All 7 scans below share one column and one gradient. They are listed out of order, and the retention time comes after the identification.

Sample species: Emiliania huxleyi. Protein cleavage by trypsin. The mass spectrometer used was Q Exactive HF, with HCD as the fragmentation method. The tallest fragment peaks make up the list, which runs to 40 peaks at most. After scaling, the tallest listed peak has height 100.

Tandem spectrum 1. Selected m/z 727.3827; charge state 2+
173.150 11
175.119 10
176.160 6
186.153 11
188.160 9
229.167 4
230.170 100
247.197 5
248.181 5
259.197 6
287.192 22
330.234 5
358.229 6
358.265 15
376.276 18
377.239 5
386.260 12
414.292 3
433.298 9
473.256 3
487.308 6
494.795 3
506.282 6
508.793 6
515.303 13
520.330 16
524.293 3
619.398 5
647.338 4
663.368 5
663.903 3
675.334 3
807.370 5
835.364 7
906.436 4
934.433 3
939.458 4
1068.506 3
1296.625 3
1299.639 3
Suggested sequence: (tmt)-GVEC(cam)C(cam)VSGK(tmt)
Confidence: confident, 99%
Fragment matches: 230.170 [intact tag]; 259.197 [a(1)+]; 287.192 [b(1)+]; 358.265 [a(2)+]; 376.276 [y(1)+]; 386.260 [b(2)+]; 433.298 [y(2)+]; 487.308 [a(3)+]; 515.303 [b(3)+]; 520.330 [y(3)+]; 619.398 [y(4)+]; 647.338 [a(4)+]; 675.334 [b(4)+]; 807.370 [a(5)+]; 835.364 [b(5)+]; 906.436 [a(6)+]; 934.433 [b(6)+]; 939.458 [y(6)+]; 1068.506 [y(7)+]
Retention time: 45.3 min

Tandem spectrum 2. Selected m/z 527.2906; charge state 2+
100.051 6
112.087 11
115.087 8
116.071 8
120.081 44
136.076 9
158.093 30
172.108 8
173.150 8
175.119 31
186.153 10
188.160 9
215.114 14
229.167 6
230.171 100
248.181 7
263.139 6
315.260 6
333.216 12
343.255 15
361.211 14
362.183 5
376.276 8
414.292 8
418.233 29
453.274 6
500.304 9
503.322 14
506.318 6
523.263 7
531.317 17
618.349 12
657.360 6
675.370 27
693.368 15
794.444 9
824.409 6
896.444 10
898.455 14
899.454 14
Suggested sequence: (tmt)-MGISGFGR
Confidence: confident, 99%
Fragment matches: 112.087 [imm(R-NH3)]; 120.081 [imm(F)]; 158.093 [y(1)-NH3+]; 175.119 [y(1)+]; 215.114 [y(2)-NH3+]; 230.171 [intact tag]; 333.216 [a(1)+]; 361.211 [b(1)+]; 362.183 [y(3)-NH3+]; 418.233 [b(2)+]; 503.322 [a(3)+]; 523.263 [y(5)+]; 531.317 [b(3)+]; 618.349 [b(4)+]; 657.360 [b(5)-H2O+]; 675.370 [b(5)+]; 693.368 [y(7)+]
Retention time: 92.1 min

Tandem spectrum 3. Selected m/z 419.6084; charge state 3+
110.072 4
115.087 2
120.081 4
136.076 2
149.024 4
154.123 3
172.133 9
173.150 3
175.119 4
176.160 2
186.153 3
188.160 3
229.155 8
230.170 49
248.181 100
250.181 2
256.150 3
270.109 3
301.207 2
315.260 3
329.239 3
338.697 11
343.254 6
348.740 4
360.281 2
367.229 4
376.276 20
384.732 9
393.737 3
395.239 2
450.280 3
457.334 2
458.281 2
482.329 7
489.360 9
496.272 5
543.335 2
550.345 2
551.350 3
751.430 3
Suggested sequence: (tmt)-IRPGDLK(tmt)
Confidence: confident, 98%
Fragment matches: 230.170 [intact tag]; 250.181 [b(2)++]; 315.260 [a(1)+]; 343.254 [b(1)+]; 376.276 [y(1)+]; 384.732 [b(5)++]; 482.329 [b(2)-NH3+]; 489.360 [y(2)+]; 751.430 [b(5)-NH3+]
Retention time: 61.6 min

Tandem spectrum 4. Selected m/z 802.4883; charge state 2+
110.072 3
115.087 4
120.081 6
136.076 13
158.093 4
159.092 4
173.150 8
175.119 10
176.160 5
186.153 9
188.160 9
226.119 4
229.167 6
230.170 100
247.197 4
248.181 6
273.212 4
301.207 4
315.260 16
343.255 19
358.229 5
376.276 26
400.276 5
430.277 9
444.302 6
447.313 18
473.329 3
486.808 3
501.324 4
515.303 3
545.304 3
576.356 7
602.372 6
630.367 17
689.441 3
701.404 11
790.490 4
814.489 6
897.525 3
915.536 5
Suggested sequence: (tmt)-LTGEAITLEAK(tmt)
Confidence: confident, 99%
Fragment matches: 230.170 [intact tag]; 315.260 [a(1)+]; 343.255 [b(1)+]; 376.276 [y(1)+]; 444.302 [b(2)+]; 447.313 [y(2)+]; 473.329 [a(3)+]; 501.324 [b(3)+]; 576.356 [y(3)+]; 602.372 [a(4)+]; 630.367 [b(4)+]; 689.441 [y(4)+]; 701.404 [b(5)+]; 790.490 [y(5)+]; 814.489 [b(6)+]; 897.525 [b(7)-H2O+]; 915.536 [b(7)+]
Retention time: 151.8 min

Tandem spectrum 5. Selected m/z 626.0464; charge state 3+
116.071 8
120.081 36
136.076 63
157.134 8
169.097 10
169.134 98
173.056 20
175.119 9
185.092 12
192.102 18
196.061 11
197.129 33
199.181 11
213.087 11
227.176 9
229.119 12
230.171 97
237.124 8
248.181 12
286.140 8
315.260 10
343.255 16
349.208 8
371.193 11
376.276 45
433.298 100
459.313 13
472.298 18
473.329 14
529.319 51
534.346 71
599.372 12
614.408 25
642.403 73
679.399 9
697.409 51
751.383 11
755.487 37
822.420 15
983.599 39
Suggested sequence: (tmt)-LEGILLDPVYTGK(tmt)
Confidence: confident, 99%
Fragment matches: 136.076 [imm(Y)]; 169.134 [int(PV-CO)]; 185.092 [int(DP-CO)]; 197.129 [int(PV)]; 199.181 [int(IL-CO)]; 213.087 [int(DP)]; 227.176 [int(IL)]; 229.119 [int(LD)]; 230.171 [intact tag]; 315.260 [a(1)+]; 343.255 [b(1)+]; 349.208 [y(4)++]; 376.276 [y(1)+]; 433.298 [y(2)+]; 472.298 [b(2)+]; 529.319 [b(3)+]; 534.346 [y(3)+]; 614.408 [a(4)+]; 642.403 [b(4)+]; 679.399 [y(4)-H2O+]; 697.409 [y(4)+]; 755.487 [b(5)+]; 983.599 [b(7)+]
Retention time: 215.1 min

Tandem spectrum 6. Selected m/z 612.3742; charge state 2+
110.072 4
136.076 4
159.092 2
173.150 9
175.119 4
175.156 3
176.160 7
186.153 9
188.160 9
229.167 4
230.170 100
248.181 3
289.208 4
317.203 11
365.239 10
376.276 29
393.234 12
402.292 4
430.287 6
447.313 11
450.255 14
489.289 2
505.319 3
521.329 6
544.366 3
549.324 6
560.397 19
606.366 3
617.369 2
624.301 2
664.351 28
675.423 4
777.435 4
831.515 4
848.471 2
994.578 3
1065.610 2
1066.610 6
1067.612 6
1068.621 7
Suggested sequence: (tmt)-YGVDLAK(tmt)
Confidence: confident, 99%
Fragment matches: 136.076 [imm(Y)]; 230.170 [intact tag]; 365.239 [a(1)+]; 376.276 [y(1)+]; 393.234 [b(1)+]; 430.287 [y(2)-NH3+]; 447.313 [y(2)+]; 450.255 [b(2)+]; 521.329 [a(3)+]; 549.324 [b(3)+]; 560.397 [y(3)+]; 664.351 [b(4)+]; 675.423 [y(4)+]; 777.435 [b(5)+]; 831.515 [y(6)+]; 848.471 [b(6)+]
Retention time: 102.3 min

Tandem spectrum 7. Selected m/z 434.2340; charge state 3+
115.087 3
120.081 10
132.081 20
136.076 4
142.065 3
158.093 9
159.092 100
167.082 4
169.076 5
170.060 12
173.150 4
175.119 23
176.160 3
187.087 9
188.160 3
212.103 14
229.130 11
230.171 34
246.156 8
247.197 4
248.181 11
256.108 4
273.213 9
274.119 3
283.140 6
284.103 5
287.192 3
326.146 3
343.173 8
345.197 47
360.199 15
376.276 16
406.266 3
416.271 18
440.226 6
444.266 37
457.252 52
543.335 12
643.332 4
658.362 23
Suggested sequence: (tmt)-DVVDWPNAR
Confidence: confident, 99%
Fragment matches: 158.093 [y(1)-NH3+]; 159.092 [imm(W)]; 175.119 [y(1)+]; 212.103 [int(PN)]; 229.130 [y(4)++]; 230.171 [intact tag]; 246.156 [y(2)+]; 283.140 [int(PNA)]; 343.173 [y(3)-NH3+]; 345.197 [b(1)+]; 360.199 [y(3)+]; 416.271 [a(2)+]; 440.226 [y(4)-NH3+]; 444.266 [b(2)+]; 457.252 [y(4)+]; 543.335 [b(3)+]; 643.332 [y(5)+]; 658.362 [b(4)+]
Retention time: 105.3 min